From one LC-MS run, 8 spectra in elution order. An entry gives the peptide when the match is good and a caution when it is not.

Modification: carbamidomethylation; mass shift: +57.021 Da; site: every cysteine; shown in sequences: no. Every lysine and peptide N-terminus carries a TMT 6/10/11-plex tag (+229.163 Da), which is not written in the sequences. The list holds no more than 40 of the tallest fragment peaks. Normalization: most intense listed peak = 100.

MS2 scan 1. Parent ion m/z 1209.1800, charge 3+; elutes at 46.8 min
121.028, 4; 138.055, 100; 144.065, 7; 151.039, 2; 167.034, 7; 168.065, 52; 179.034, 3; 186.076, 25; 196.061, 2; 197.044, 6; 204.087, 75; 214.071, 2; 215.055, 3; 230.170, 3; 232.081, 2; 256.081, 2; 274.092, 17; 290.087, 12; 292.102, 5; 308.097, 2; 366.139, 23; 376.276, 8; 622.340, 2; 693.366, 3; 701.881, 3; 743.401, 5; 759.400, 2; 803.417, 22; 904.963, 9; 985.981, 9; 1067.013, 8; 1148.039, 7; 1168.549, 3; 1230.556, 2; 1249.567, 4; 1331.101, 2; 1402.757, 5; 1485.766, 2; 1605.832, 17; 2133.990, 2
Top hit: N[Glycan:HexNAc4Hex5NeuAc1NeuGc1]ATQHMDK via the M+2 peak, very likely
Elemental formula: C137[13C]8H237N21[15N]2O80S | Share of listed intensity explained: 88% | Protein's organism: Bos taurus | Order not shown by the fragments: N1-Q4, M6-D7
Annotated peaks:
376.28 y(1)
622.34 y(3)
759.40 y(4)
138.06 ox HexNAc fragment
144.07 ox HexNAc fragment
168.07 ox HexNAc-2H2O
186.08 ox HexNAc-H2O
204.09 ox HexNAc
274.09 ox NeuAc-H2O
290.09 ox NeuGc-H2O
292.10 ox NeuAc
308.10 ox NeuGc
366.14 ox HexHexNAc
701.88 Y0^2
803.42 Y1^2
904.96 Y2^2
985.98 Y3^2
1067.01 Y4^2
1148.04 Y5^2
1402.76 Y0
1605.83 Y1
230.17 tag ion

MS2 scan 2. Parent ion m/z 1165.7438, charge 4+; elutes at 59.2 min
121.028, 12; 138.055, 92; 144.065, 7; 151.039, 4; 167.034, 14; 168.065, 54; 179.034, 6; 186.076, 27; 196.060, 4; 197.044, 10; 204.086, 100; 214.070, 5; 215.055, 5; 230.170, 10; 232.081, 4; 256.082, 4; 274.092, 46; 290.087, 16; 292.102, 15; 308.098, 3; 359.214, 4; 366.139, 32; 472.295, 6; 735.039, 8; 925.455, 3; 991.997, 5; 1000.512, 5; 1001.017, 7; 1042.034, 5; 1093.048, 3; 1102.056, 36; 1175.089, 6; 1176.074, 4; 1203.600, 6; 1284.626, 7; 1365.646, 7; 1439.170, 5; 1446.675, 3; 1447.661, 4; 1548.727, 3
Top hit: no confident match

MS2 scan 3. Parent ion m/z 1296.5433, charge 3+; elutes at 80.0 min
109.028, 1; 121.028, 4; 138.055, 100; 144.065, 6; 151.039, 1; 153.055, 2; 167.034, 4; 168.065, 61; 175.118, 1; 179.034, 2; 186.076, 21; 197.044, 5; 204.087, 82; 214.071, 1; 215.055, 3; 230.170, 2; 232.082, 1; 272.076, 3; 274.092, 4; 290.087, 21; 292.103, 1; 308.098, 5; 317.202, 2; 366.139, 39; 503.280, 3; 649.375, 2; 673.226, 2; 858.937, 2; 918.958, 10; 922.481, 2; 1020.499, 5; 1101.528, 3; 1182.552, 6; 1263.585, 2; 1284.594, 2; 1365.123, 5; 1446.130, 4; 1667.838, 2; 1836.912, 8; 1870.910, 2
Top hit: SWPAVGNCSSAIR plus an N-glycan near 2254 Da; its composition is open, very likely
Annotated peaks:
175.12 y(1)
317.20 b(1)
503.28 b(2)
1101.53 b(8)
138.06 ox HexNAc fragment
144.07 ox HexNAc fragment
168.07 ox HexNAc-2H2O
186.08 ox HexNAc-H2O
204.09 ox HexNAc
290.09 ox NeuGc-H2O
308.10 ox NeuGc
366.14 ox HexHexNAc
918.96 Y1^2
1020.50 Y2^2
1182.55 Y4^2
1263.59 Y5^2
1836.91 Y1
230.17 tag ion

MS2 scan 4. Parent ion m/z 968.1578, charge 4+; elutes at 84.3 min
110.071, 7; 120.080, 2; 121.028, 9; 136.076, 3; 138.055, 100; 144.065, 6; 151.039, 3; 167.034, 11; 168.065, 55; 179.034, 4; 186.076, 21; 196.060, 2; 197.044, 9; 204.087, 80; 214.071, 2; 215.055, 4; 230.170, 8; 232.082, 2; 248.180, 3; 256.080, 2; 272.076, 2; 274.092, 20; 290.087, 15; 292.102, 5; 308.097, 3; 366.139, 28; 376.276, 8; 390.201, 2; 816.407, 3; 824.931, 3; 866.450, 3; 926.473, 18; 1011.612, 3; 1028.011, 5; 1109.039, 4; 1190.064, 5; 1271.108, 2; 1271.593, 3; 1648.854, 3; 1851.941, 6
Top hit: CVYN[Glycan:HexNAc4Hex5NeuAc1NeuGc1]CSFIK, very likely
Elemental formula: C152[13C]8H255N21[15N]2O81S2 | Share of listed intensity explained: 86% | Order not shown by the fragments: V2-I8
Annotated peaks:
376.28 y(1)
390.20 b(1)
866.45 y(5)-17
138.06 ox HexNAc fragment
144.07 ox HexNAc fragment
168.07 ox HexNAc-2H2O
186.08 ox HexNAc-H2O
204.09 ox HexNAc
274.09 ox NeuAc-H2O
290.09 ox NeuGc-H2O
292.10 ox NeuAc
308.10 ox NeuGc
366.14 ox HexHexNAc
824.93 Y0^2
926.47 Y1^2
1028.01 Y2^2
1109.04 Y3^2
1190.06 Y4^2
1271.11 Y5^2
1648.85 Y0
1851.94 Y1
120.08 F immonium
136.08 Y immonium
230.17 tag ion

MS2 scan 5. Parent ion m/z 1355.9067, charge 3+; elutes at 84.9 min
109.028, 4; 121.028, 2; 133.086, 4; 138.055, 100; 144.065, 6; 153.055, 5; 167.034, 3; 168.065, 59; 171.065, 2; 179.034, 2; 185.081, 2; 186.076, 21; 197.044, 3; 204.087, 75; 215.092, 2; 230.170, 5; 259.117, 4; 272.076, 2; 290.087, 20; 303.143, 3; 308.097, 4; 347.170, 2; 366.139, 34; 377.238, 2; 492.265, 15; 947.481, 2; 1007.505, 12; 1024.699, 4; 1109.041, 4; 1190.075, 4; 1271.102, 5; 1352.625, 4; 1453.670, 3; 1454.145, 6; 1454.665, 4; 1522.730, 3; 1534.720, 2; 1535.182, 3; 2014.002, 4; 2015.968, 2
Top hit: none found

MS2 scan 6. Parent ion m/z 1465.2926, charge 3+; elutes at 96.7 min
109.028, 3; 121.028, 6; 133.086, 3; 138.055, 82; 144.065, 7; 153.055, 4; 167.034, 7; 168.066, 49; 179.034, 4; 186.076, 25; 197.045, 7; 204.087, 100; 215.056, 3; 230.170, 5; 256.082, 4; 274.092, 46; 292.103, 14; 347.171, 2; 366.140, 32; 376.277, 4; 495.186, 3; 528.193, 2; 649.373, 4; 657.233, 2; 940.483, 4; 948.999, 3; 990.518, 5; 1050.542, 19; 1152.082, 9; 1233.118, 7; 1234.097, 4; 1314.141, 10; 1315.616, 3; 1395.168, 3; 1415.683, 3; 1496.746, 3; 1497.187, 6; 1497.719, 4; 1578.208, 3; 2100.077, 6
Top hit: unidentified

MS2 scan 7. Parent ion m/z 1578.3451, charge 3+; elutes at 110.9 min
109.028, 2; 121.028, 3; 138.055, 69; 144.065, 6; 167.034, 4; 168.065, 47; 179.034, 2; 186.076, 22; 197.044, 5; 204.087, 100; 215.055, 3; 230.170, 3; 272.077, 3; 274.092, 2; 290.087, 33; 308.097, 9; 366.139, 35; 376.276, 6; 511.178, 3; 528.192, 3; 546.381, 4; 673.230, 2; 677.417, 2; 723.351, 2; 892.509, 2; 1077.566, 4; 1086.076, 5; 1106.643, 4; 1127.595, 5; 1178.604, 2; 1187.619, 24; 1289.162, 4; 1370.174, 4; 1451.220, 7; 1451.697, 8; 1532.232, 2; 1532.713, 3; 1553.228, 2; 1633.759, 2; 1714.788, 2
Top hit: SNYELN[Glycan:HexNAc4Hex7NeuGc2]DTLSQMGIK via the M+1 peak, very likely
Elemental formula: C184[13C]8H313N27[15N]2O104S | Share of listed intensity explained: 86% | Order not shown by the fragments: S1-E4, L5-D7, T8-L9, S10-Q11, G13-I14
Annotated peaks:
376.28 y(1)
546.38 y(3)
677.42 y(4)
892.51 y(6)
1106.64 y(8)
723.35 b(4)
138.06 ox HexNAc fragment
144.07 ox HexNAc fragment
168.07 ox HexNAc-2H2O
186.08 ox HexNAc-H2O
204.09 ox HexNAc
290.09 ox NeuGc-H2O
308.10 ox NeuGc
366.14 ox HexHexNAc
528.19 ox Hex2HexNAc
1086.08 Y0^2
1187.62 Y1^2
1289.16 Y2^2
1370.17 Y3^2
1532.23 Y5^2
230.17 tag ion

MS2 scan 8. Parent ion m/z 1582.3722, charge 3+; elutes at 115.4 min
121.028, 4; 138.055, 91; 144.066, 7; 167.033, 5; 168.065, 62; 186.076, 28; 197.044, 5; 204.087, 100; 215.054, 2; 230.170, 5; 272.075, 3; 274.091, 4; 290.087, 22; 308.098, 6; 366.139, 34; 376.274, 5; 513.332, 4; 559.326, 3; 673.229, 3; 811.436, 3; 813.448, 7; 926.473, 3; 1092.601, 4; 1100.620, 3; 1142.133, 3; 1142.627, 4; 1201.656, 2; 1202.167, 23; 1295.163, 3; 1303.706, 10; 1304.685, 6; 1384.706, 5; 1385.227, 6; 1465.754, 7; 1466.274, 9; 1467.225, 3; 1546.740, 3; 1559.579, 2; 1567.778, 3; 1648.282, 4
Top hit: no confident match

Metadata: Sample from Bos taurus. Recorded for this sample: material: serum; time: 12-24 h after calving; mixed groups: retained placenta and physiologic puerperium samples plus pooled internal standard. Protein digestion was performed with trypsin. Tandem mass spectra were obtained on Q Exactive.